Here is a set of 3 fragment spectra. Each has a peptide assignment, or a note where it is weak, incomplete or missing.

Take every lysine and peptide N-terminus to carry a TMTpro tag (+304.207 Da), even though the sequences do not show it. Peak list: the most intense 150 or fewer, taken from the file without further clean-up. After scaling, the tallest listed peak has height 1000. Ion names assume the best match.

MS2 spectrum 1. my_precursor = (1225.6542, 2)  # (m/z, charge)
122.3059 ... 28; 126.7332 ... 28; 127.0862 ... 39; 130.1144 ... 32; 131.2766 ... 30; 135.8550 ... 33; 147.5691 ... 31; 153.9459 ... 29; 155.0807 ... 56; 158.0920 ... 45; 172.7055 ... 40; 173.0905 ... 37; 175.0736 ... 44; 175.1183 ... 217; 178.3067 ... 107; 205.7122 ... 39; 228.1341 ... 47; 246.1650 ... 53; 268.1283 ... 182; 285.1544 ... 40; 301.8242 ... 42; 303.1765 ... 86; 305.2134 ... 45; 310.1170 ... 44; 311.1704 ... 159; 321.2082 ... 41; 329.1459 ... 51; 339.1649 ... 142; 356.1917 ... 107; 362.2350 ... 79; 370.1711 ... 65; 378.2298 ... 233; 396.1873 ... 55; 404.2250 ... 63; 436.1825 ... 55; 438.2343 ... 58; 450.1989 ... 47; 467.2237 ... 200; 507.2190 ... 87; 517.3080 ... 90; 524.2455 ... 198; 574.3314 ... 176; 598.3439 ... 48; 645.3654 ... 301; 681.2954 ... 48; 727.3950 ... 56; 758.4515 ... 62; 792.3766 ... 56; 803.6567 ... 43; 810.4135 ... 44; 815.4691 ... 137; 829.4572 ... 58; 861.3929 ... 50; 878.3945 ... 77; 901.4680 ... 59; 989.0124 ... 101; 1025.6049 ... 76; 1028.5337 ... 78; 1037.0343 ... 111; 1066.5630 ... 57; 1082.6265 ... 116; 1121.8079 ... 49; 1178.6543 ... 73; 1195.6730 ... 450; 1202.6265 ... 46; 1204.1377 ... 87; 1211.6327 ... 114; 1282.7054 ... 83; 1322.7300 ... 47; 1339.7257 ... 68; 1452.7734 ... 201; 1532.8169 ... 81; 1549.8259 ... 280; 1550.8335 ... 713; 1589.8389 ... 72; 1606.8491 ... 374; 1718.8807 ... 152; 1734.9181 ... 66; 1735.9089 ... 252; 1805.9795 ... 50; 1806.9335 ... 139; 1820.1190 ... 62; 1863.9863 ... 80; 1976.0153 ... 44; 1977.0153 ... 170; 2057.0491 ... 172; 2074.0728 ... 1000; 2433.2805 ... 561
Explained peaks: y1-NH3 = 158.0920; y1 = 175.1183; internal GPP[Oxidation] = 268.1283; y3 = 303.1765; cleaved tag = 305.2134; b1 = 362.2350; internal P[Oxidation]GAQ = 370.1711; internal QGPP[Oxidation] = 396.1873; y4 = 404.2250; internal P[Oxidation]GPLG = 438.2343; y5 = 517.3080; internal P[Oxidation]GAQGP = 524.2455; y6 = 574.3314; y13++ = 598.3439; y7 = 645.3654; y8 = 758.4515; y9 = 815.4691; b7 = 901.4680; y11 = 1025.6049; y12 = 1082.6265; y13-NH3 = 1178.6543; y13 = 1195.6730; y14 = 1282.7054; y15 = 1339.7257; y16 = 1452.7734; y17-NH3 = 1532.8169; y17 = 1549.8259; y18-NH3 = 1589.8389; y18 = 1606.8491; y19 = 1734.9181; y22 = 1976.0153
Best match: GP[Oxidation]P[Oxidation]GAQGPP[Oxidation]GSP[Oxidation]GPLGIAGLTGAR
P(correct): 60%

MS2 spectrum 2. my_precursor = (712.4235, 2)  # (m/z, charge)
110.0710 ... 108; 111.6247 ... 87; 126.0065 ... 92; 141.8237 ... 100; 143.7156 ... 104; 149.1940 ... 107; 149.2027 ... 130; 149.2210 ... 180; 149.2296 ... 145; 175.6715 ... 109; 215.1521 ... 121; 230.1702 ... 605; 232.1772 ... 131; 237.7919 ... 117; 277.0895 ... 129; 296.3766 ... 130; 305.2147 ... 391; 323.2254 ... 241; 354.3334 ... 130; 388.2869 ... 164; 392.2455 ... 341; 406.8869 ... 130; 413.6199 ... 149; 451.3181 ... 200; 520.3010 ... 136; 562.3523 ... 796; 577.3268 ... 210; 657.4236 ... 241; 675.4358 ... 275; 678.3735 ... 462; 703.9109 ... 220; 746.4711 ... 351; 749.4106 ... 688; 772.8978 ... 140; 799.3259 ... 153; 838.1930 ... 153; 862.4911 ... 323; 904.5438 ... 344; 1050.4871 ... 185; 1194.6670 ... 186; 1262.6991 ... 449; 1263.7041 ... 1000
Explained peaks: cleaved tag = 305.2147; b1 = 392.2455; y1 = 451.3181; b2 = 520.3010; y2 = 562.3523; b3 = 577.3268; y3-H2O = 657.4236; y3 = 675.4358; b4 = 678.3735; p-NH3++ = 703.9109; y4 = 746.4711; b5 = 749.4106; b6 = 862.4911; y6 = 904.5438
Best match: SQGTALE[Dehydrated]K
P(correct): 90%
Error: -0.2 ppm
Bonds covered: 7 of 7
Protein's organism: Mus musculus

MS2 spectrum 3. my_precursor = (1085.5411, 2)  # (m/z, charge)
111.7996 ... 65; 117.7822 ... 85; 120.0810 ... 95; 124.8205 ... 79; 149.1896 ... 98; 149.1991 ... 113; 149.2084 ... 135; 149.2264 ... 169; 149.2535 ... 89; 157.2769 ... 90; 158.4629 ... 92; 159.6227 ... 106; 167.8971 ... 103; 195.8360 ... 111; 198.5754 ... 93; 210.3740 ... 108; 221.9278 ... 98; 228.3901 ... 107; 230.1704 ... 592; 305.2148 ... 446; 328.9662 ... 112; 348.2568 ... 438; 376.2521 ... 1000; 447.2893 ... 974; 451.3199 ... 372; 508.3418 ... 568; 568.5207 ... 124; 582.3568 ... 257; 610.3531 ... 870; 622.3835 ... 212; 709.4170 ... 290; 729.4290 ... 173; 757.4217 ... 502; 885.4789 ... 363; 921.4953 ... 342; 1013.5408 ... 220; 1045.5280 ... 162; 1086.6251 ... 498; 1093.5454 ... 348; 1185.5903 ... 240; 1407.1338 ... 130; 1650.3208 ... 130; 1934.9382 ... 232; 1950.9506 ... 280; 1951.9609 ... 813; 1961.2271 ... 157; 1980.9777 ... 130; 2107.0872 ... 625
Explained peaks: imm(F) = 120.0810; cleaved tag = 305.2148; a1 = 348.2568; b1 = 376.2521; b2 = 447.2893; y1 = 451.3199; y2 = 508.3418; a3 = 582.3568; b3 = 610.3531; y3 = 622.3835; y4 = 709.4170; a4 = 729.4290; b4 = 757.4217; b5 = 885.4789; y6-CH4SO = 921.4953; b6 = 1013.5408; y8-CH4SO = 1093.5454; b8 = 1185.5903
Best match: AAYFQQGDM[Oxidation]ESNGK
P(correct): 99%
Error: +0.9 ppm
Bonds covered: 11 of 13
Protein's organism: Mus musculus

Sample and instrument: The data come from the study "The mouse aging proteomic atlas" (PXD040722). The sample analysed here came from Mus musculus. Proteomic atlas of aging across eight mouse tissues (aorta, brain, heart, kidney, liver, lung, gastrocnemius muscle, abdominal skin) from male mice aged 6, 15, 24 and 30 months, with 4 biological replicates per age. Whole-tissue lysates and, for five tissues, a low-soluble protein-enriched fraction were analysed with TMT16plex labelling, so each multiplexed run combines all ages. The proteins were cleaved with trypsin. Spectra were acquired on Orbitrap Fusion Lumos.